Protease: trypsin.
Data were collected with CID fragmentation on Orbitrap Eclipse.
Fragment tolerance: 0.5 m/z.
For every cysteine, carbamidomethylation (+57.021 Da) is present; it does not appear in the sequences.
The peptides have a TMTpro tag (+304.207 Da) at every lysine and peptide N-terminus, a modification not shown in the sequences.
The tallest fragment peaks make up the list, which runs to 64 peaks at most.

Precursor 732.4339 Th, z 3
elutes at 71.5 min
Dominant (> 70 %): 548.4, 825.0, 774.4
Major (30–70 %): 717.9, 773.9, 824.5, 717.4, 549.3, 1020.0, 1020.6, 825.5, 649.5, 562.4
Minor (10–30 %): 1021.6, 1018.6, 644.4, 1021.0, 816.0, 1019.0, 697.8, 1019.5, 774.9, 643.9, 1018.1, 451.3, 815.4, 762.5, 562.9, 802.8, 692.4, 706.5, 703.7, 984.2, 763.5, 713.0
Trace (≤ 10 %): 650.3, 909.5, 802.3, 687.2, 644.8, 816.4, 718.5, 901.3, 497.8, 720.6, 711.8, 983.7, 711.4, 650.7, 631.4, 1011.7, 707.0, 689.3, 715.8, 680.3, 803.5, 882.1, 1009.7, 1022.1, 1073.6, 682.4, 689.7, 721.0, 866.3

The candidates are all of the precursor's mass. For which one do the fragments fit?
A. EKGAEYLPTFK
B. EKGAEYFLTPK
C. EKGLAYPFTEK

Answer: B (EKGAEYFLTPK). A count of matched b and y ions gives 6 for A, 12 for B and 2 for C.

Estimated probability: 99%
Peak labels: 451.3 is y1 | 548.4 is y2 | 649.5 is y3 | 762.5 is y4 | 909.5 is y5 | 562.4 is b5++ | 644.4 is b6++ | 717.4 is b7++ | 774.4 is b8++ | 824.5 is b9++ | 631.4 is y3-H2O | 549.3 is y2 13C | 650.3 is y3 13C